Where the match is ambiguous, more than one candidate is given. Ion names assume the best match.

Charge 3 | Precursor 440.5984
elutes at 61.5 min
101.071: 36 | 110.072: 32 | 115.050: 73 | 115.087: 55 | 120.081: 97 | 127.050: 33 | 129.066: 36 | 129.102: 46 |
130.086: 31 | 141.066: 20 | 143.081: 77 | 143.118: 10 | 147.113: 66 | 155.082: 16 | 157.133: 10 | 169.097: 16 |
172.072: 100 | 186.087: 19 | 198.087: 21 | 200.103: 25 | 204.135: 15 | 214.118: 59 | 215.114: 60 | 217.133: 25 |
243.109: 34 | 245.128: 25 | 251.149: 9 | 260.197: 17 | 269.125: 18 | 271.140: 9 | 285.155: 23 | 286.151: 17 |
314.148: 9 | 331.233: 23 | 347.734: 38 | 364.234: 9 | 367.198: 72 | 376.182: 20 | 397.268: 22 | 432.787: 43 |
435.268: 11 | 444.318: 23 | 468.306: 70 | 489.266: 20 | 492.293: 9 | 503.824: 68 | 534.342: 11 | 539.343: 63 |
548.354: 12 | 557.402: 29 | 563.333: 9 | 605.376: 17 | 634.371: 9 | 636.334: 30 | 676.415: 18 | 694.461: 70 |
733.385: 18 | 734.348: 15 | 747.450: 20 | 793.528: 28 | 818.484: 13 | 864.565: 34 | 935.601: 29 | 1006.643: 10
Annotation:
- y1, 147.11
- y2, 260.20
- y3, 331.23
- y4, 444.32
- y5, 557.40
- y6, 694.46
- y6²⁺, 347.73
- y7, 793.53
- y7²⁺, 397.27
- y8, 864.57
- y8²⁺, 432.79
- y9, 935.60
- y9²⁺, 468.31
- y10, 1006.64
- y10²⁺, 503.82
- y11²⁺, 539.34
- b2, 115.05
- b3, 172.07
- b4, 243.11
- b5, 314.15
- y1-H2O, 129.10
- y1-NH3, 130.09
- a4, 215.11
- a5, 286.15
- int. GA-CO, 101.07
- int. AA-CO, 115.09
- int. GA, 129.07
- int. AA, 143.08
- int. GGA, 186.09
- int. GAA, 200.10
- int. AAA, 214.12
- int. HL, 251.15
- int. GAAA, 271.14
- int. AAAA, 285.16
- int. HLI, 364.23
- int. HLIA, 435.27
- imm H, 110.07
Candidate: GGGAAAAAVHLIALK (99%)
Calculated monoisotopic mass: 1318.7721 Da | Share of listed intensity explained: 70% | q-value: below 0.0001 | Protein's organism: Paracoccus denitrificans | Order not fixed by the main ion series: none

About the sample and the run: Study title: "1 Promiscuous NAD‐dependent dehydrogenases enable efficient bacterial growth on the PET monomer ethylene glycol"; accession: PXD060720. Sample organism: Paracoccus denitrificans SD1. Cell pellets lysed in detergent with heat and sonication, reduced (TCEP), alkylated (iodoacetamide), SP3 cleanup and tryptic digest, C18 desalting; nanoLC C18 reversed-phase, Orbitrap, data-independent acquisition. Experimental condition: material: cells. Proteins were digested with trypsin. Precursors were fragmented using HCD; instrument: Orbitrap Exploris 480.